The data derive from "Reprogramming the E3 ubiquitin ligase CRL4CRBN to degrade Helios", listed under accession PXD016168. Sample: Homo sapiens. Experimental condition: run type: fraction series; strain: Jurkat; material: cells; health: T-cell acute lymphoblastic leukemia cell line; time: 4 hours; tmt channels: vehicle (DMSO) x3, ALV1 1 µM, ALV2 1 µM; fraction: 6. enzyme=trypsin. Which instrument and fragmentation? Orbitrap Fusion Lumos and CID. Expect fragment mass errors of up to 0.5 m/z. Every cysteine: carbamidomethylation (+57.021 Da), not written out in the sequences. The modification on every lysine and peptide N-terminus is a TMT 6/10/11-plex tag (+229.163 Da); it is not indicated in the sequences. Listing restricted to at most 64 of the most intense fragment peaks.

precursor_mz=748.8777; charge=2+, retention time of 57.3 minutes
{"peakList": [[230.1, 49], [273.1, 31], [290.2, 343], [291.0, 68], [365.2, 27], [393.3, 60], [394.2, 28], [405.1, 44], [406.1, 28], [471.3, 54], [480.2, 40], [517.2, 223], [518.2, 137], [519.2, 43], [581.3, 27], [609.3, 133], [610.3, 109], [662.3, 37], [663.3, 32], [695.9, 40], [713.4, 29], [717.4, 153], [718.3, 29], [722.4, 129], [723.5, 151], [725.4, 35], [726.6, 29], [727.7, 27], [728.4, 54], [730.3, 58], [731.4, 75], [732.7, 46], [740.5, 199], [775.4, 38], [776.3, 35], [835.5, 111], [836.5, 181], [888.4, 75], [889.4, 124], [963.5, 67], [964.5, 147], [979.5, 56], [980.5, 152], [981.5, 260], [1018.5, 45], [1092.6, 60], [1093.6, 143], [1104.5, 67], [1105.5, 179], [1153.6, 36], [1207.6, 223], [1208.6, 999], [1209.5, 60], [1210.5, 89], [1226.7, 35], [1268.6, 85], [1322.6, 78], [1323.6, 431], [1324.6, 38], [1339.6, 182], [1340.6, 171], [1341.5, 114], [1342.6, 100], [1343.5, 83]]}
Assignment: YSELLQEDDR
Reliability: 0.99
Other candidates: none
Mass error: +3.4 ppm
Backbone bonds with an ion: 9 of 9
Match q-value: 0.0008
From protein: Probable ATP-dependent RNA helicase DDX60 (DDX60, Q8IY21)
Protein positions: 683-692
Organism: Homo sapiens
Neutral mass: 1495.741 Da
Stretches of unproven order: none
Explained peaks:
- y2, 290.2
- y3, 405.1
- y5, 662.3
- y6, 775.4
- y7, 888.4
- y9, 1104.5
- b1, 393.3
- b2, 480.2
- b3, 609.3
- b4, 722.4
- b5, 835.5
- b6, 963.5
- b7, 1092.6
- b8, 1207.6
- b9, 1322.6
- y2-NH3, 273.1
- y4-NH3, 517.2
- a1, 365.2
- a3, 581.3